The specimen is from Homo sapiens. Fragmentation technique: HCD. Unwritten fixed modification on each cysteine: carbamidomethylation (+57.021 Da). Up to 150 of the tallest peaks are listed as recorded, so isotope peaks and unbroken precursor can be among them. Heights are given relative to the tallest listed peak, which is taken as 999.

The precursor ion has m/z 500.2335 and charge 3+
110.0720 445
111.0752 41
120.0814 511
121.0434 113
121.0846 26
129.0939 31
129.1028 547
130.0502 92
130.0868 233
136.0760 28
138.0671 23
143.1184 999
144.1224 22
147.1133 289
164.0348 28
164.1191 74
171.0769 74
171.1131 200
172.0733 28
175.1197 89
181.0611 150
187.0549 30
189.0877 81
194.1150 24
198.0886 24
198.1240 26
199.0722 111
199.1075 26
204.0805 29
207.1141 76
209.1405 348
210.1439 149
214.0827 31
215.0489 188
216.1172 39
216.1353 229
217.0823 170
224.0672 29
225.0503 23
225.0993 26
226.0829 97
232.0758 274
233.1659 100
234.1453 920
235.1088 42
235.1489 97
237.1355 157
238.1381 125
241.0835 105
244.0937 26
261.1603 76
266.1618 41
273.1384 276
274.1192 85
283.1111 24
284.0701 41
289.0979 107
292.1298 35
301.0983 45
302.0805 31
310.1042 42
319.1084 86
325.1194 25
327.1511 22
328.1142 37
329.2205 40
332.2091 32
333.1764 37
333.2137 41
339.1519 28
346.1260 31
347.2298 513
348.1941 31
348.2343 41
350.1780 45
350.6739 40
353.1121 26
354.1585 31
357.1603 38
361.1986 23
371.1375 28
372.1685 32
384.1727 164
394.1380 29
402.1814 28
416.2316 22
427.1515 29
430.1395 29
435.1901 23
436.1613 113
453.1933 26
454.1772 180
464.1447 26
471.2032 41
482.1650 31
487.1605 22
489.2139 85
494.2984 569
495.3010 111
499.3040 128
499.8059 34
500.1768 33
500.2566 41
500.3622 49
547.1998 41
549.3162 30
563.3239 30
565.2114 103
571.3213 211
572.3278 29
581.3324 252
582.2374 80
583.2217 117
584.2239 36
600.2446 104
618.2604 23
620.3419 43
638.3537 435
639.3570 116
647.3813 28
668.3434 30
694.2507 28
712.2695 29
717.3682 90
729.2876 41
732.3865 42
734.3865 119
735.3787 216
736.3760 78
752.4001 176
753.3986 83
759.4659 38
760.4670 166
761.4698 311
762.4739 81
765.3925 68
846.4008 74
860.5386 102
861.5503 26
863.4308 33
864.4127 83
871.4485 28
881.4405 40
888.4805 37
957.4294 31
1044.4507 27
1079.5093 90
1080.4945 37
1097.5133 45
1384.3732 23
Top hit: ICQSEENGSFLSK
Confidence in the match: confident, 99%
Modified residues: only the fixed ones
Molecular formula: C62H99N17O24S
Precursor error: +1.1 ppm
Bonds covered: 11 of 12
Observed mass: 1497.679 Da
Residues the ladder does not order: I1-C2
Assigned peaks:
m/z 120.08: F immonium
m/z 121.08: F immonium isotope
m/z 129.10: y1-H2O
m/z 130.09: y1-NH3
m/z 147.11: y1
m/z 172.07: NG internal
m/z 189.09: SE-CO internal
m/z 199.07: SE-H2O internal
m/z 207.11: SF-CO internal
m/z 216.14: y2-H2O
m/z 217.08: SE internal
m/z 226.08: EN-H2O internal
m/z 233.17: FL-CO internal
m/z 234.15: y2
m/z 235.11: SF internal
m/z 235.15: y2 isotope
m/z 244.09: EN internal
m/z 261.16: FL internal
m/z 274.12: b2
m/z 289.10: CQ internal
m/z 292.13: GSF internal
m/z 328.11: SEE-H2O internal
m/z 329.22: y3-H2O
m/z 346.13: SEE internal
m/z 347.23: y3
m/z 348.19: SFL internal
m/z 348.23: y3 isotope
m/z 384.17: b3-H2O
m/z 402.18: b3
m/z 471.20: b4-H2O
m/z 489.21: b4
m/z 494.30: y4
m/z 495.30: y4 isotope
m/z 563.32: y5-H2O
m/z 581.33: y5
m/z 600.24: b5-H2O
m/z 618.26: b5
m/z 620.34: y6-H2O
m/z 638.35: y6
m/z 639.36: y6 isotope
m/z 729.29: b6-H2O
m/z 734.39: y7-H2O
m/z 752.40: y7
m/z 753.40: y7 isotope
m/z 863.43: y8-H2O
m/z 864.41: y8-NH3
m/z 881.44: y8
m/z 1079.51: y10-H2O
m/z 1080.49: y10-NH3
m/z 1097.51: y10